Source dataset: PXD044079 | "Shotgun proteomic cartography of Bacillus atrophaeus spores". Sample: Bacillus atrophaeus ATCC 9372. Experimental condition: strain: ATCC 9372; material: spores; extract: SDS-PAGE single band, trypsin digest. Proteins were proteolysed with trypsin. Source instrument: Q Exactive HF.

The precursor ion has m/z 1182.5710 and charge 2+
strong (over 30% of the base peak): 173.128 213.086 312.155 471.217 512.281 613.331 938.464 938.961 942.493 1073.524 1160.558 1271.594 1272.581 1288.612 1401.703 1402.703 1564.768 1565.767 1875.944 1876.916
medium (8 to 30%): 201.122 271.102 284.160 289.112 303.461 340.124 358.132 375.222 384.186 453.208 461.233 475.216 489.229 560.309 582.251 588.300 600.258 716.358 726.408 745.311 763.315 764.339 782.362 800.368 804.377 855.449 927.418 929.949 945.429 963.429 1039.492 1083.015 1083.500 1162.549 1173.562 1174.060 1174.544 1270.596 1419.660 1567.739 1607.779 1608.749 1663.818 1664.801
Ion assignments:
375.222	y3 +VEK
512.281	y4 +H
613.331	y5 +T
726.408	y6 +L
855.449	y7 +E
942.493	y8 +S
1073.524	y9 +M
1160.558	y10 +S
1288.612	y11 +Q
1401.703	y12 +I
1564.768	y13 +Y
1663.818	y14 +V
1875.944	y16 +PD
938.464	y16(2+)
201.122	b2 +SI
489.229	b6
800.368	b9 +PDV
963.429	b10 +Y
1270.596	y11-H2O
1271.594	y11-NH3
929.949	y16-NH3(2+)
384.186	b5-H2O
471.217	b6-H2O
782.362	b9-H2O
945.429	b10-H2O
173.128	a2
461.233	a6
1173.562	prec-H2O(2+)
1174.060	prec-NH3(2+)
213.086	int(PD)
289.112	int(SGGS)
312.155	int(PDV)
475.216	int(PDVY)
588.300	int(PDVYI)
716.358	int(PDVYIQ)
938.961	y16(2+) isotope
1402.703	y12 isotope
1565.767	y13 isotope
Matches:
#1 SISGGSPDVYIQSMSELTHVEK (confidence 99%)
Error: -1.7 ppm; Explained intensity: 72%; Species: Bacillus atrophaeus